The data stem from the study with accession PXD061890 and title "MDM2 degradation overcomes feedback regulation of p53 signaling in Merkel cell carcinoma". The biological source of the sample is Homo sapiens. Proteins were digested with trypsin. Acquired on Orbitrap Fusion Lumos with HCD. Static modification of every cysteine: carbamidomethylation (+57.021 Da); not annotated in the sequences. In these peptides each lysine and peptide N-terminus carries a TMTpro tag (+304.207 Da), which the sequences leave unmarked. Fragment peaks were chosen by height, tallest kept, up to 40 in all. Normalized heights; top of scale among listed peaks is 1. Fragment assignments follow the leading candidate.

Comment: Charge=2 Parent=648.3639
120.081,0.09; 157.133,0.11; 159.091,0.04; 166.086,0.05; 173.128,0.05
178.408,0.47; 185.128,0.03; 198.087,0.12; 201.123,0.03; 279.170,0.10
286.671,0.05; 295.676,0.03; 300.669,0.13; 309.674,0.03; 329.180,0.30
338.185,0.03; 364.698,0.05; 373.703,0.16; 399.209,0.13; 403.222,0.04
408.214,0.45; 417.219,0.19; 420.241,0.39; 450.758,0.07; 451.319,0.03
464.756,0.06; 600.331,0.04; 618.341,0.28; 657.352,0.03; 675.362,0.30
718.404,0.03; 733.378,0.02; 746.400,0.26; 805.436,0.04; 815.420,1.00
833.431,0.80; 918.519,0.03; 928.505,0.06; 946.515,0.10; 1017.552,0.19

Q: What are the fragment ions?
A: 166.09 -> y1; 279.17 -> y2; 420.24 -> b1; 618.34 -> b3; 675.36 -> b4; 746.40 -> b5; 833.43 -> b6; 946.52 -> b7; 1017.55 -> b8; 600.33 -> b3-H2O; 657.35 -> b4-H2O; 815.42 -> b6-H2O; 928.51 -> b7-H2O; 718.40 -> a5; 805.44 -> a6; 918.52 -> a7; 157.13 -> internal IA-CO; 173.13 -> internal SI-CO; 185.13 -> internal IA; 201.12 -> internal SI; 329.18 -> internal GASI; 120.08 -> imm(F)

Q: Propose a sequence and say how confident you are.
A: DPTGASIALF - high